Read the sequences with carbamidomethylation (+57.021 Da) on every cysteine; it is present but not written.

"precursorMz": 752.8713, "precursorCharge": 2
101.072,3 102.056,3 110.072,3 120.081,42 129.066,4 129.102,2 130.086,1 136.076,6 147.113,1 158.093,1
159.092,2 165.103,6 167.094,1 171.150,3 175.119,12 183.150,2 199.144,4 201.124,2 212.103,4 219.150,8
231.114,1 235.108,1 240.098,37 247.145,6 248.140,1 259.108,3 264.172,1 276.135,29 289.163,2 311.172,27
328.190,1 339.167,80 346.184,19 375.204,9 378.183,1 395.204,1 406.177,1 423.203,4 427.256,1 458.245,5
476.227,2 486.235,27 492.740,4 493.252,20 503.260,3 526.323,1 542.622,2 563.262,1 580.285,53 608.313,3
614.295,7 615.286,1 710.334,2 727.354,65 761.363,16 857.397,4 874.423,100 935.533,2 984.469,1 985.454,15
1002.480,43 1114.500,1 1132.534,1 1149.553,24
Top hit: QQVFQFFSFGNR
Match confidence: very high
Modifications: none
Calculated monoisotopic mass: 1503.7259 Da
Precursor mass error: +1.4 ppm
Bond coverage: 9 of 11
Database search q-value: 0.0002
From protein: GRAM domain-containing protein (Tb09.160.5200, Q38EN1)
Residues: 243-254
Order not shown by the fragments: Q1-V3
Annotated peaks:
874.423	y7
339.167	b3-NH3
727.354	y6
580.285	y5
1002.480	y8
120.081	imm(F)
240.098	b2-NH3
276.135	internal-FQ
486.235	b4-NH3
1149.553	y9
493.252	y4
346.184	y3
761.363	b6-NH3
985.454	y8-NH3
175.119	y1
375.204	internal-QVF
219.150	internal-VF-CO
614.295	b5-NH3
247.145	internal-VF
492.740	y8-H2O++
423.203	internal-FQF
857.397	y7-NH3
503.260	b4
101.072	a1
476.227	y4-NH3
289.163	y2
710.334	y6-NH3
248.140	internal-FQ-CO
1132.534	y9-NH3
984.469	y8-H2O
235.108	internal-FS
563.262	y5-NH3
158.093	y1-NH3

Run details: Sampled organism(s): Trypanosoma brucei. The sample: material: cells; time: bloodstream form. Protein digestion was performed with trypsin. Mass spectrometer: Q Exactive. Note that fragments of known charge are reported as if singly charged.